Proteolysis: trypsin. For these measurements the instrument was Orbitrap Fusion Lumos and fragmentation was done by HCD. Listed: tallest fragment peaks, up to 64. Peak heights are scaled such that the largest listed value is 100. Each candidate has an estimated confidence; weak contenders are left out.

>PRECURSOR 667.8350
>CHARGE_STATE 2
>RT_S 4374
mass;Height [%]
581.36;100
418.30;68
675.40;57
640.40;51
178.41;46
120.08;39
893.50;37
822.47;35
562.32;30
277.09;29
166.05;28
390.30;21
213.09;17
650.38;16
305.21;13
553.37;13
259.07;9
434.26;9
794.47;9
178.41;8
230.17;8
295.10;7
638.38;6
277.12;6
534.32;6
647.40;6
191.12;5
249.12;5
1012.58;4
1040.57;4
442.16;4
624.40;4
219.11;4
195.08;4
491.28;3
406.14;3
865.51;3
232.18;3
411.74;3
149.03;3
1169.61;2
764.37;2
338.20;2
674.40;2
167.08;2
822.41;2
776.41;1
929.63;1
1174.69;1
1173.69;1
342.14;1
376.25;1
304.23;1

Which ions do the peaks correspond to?
  675.40 b_4
  120.08 imm F
  893.50 b_6
  822.47 b_5
  562.32 b_3
  277.09 y_2-H2O
  166.05 y_1
  305.21 intact tag
  434.26 b_1
  794.47 a_5
  295.10 y_2
  534.32 a_3
  647.40 a_4
  1012.58 a_7
  1040.57 b_7
  442.16 y_3
  491.28 b_2
  865.51 a_6
  1169.61 b_8

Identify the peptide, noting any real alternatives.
{"(tmtpro)-EGALFAFEM(ox)": "very high, 99%"}

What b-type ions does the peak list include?
b1, b2, b3, b4, b5, b6, b7 and b8.

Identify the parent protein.
Stalled ribosome sensor GCN1 (GCN1, Q92616), residues 1436 to 1444.